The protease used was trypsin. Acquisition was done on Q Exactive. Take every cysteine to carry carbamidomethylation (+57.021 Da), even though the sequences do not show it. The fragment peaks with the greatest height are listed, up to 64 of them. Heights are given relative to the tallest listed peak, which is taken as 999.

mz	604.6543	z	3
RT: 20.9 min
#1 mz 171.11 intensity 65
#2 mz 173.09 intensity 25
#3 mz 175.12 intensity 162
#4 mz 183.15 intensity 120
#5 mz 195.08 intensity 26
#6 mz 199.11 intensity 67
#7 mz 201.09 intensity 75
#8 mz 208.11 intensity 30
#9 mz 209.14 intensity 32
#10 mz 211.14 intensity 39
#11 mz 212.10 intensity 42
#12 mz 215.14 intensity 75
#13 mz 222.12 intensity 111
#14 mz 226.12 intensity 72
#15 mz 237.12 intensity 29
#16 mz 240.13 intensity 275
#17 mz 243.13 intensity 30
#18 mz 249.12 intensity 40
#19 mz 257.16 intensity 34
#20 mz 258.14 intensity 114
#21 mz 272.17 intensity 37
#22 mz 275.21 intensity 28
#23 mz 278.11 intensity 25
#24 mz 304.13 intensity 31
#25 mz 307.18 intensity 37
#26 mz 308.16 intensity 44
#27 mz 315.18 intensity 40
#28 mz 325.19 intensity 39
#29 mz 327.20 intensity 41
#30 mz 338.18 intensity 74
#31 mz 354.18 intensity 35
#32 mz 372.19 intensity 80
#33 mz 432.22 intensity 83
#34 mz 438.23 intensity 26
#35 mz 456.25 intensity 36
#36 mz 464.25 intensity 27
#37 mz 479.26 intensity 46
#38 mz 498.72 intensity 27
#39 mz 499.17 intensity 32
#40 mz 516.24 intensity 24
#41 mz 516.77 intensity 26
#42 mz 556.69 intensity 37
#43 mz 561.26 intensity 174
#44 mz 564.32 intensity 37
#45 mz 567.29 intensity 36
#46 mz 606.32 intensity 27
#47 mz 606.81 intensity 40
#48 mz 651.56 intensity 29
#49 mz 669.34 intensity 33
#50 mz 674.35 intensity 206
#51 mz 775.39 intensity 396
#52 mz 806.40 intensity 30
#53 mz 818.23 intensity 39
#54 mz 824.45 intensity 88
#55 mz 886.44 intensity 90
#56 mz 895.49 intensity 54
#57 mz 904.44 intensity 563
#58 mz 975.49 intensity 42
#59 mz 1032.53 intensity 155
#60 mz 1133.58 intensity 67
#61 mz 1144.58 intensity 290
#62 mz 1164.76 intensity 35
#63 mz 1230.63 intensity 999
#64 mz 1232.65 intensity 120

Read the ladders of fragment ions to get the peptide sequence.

The precursor at m/z 604.6543 with charge 3+ has a neutral mass of 1810.941 Da.

Stepping through the y ions from the C-terminus, beginning from water plus a proton (19.018):
y1 175.12: +156.10 = R
y3 432.22: +257.10 = a gap that could be A + W, or C(+57.02) + P, or E + Q
y4 561.26: +129.04 = E
y5 674.35: +113.09 = L/I
y6 775.39: +101.04 = T
y7 904.44: +129.05 = E
y8 1032.53: +128.09 = K
y9 1133.58: +101.05 = T
y10 1230.63: +97.05 = P
From: last y ion; to: whole peptide (MH+); difference: 581.32 = a gap of unknown composition

b ladder from the N-terminus, baseline proton = 1.007:
b2 258.14: +257.13 = a gap that could be A + W, or E + K, or R + T
b3 372.19: +114.05 = N

Between the cleavages of b 372.19 and y 1230.63, by the precursor mass: 210.14 = a gap that could be L/I + P

From these steps alone: [257.13 Da]N[210.14 Da]PTKETLE[257.10 Da]R. Mass does not tell L from I, so L stands for either.

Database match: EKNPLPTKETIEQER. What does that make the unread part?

257.13: EK, 257.138 by calculation
210.14: PL, 210.137 by calculation
257.10: QE, 257.101 by calculation
Whole peptide: calculated 1810.942 Da, measured 1810.941.

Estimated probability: 0.99
Peak identities:
  175.12 y1
  432.22 y3
  561.26 y4
  674.35 y5
  775.39 y6
  904.44 y7
  1032.53 y8
  516.77 y8^2+
  1133.58 y9
  567.29 y9^2+
  1230.63 y10
  258.14 b2
  372.19 b3
  606.81 y10-H2O^2+
  240.13 b2-H2O
  354.18 b3-H2O
  226.12 b4-H2O^2+
  564.32 b5-H2O
  171.11 int PT-CO
  183.15 int PL-CO
  199.11 int PT
  211.14 int PL
  212.10 int NP
  215.14 int TI
  243.13 int IE
  325.19 int NPL
  327.20 int PTK
  456.25 int PTKE